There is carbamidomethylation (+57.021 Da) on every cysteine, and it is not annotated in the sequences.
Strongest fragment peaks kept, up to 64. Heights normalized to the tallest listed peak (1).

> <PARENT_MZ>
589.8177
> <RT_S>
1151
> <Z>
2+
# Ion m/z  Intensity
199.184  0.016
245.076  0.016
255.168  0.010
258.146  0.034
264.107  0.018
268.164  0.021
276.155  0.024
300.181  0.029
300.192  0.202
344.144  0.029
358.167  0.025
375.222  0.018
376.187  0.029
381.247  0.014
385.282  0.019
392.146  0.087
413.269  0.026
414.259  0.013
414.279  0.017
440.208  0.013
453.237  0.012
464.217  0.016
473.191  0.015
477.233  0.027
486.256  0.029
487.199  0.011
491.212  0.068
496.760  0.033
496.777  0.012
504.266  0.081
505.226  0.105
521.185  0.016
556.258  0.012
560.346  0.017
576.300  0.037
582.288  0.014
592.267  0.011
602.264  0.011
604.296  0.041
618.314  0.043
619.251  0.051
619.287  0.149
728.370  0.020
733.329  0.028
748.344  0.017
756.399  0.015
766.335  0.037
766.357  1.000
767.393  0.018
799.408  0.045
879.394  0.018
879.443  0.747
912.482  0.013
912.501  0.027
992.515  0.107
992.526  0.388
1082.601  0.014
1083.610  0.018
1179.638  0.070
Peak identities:
mz,ion
766.36,y6
879.44,y7
992.53,y8
300.19,b3
619.29,y5
505.23,internal-LFDE
392.15,internal-FDE
504.27,y4
491.21,internal-FDEV
258.15,y2-H2O
376.19,internal-LFD
486.26,y4-H2O
344.14,internal-DEV
413.27,b4
276.16,y2
385.28,a4
375.22,y3
748.34,y6-H2O
560.35,b5
245.08,internal-DE
496.78,y8++
602.26,y5-NH3
Suggested sequence: SVILFDEVEK, probability 0.99
Theoretical neutral mass: 1177.6231 Da
Error: -1.9 ppm
Backbone bonds with an ion: 7 of 9
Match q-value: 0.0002
Organism: Akkermansia muciniphila
Observed mass: 1177.621 Da
Peptide ends: one end was not made by the enzyme

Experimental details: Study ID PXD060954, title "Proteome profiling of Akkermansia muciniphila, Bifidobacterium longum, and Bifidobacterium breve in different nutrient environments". The sample was prepared from Akkermansia muciniphila ATCC BAA-835. Recorded for this sample: strain: ATCC BAA-835; treatment: monoculture; medium: BHI base medium; material: cell pellet; time: 24 h. Proteins were cut into peptides with trypsin. Note that the instrument was timsTOF Pro.